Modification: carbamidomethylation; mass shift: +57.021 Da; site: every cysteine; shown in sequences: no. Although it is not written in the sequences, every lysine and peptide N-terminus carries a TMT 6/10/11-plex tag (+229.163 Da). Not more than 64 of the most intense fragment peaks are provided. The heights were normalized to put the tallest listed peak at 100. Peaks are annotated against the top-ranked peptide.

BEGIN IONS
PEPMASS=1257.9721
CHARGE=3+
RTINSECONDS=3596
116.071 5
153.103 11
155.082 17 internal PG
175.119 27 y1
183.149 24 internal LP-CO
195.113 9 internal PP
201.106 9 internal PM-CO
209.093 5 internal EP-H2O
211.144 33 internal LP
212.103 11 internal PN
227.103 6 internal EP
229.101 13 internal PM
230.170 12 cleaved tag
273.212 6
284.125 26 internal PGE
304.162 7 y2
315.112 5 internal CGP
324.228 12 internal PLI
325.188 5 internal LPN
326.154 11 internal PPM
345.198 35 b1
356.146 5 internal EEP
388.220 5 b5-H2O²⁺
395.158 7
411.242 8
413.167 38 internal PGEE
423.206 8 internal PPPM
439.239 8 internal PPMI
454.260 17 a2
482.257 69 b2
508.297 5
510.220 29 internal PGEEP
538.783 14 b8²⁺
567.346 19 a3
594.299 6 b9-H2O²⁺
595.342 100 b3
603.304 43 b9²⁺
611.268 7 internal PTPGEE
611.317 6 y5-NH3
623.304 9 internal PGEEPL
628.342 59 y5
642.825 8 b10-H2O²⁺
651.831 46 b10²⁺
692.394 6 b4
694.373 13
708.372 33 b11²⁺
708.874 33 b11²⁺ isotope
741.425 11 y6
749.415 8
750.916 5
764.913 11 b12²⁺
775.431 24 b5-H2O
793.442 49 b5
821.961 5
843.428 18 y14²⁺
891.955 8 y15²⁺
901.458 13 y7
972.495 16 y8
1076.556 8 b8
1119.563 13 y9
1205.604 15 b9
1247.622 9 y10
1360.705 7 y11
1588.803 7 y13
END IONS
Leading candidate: DHLPTPGEEPLILMCGPPPMIQFACLPNLER [99%]
Mass error: +2.3 ppm | Bonds covered: 22 of 30 | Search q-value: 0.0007 | Species: Mus musculus | Precursor neutral mass: 3770.894 Da

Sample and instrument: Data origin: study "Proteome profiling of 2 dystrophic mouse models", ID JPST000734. Taxon: Mus musculus. Sample details: strain: C57BL/6 background; material: tibialis anterior muscle; health: mixed: healthy and Duchenne muscular dystrophy models; multiplexed genotypes: wild type, mdx, mdx52 (3 mice each); fraction: IEF fraction 39. Protease used: trypsin. These are HCD spectra acquired on Q Exactive.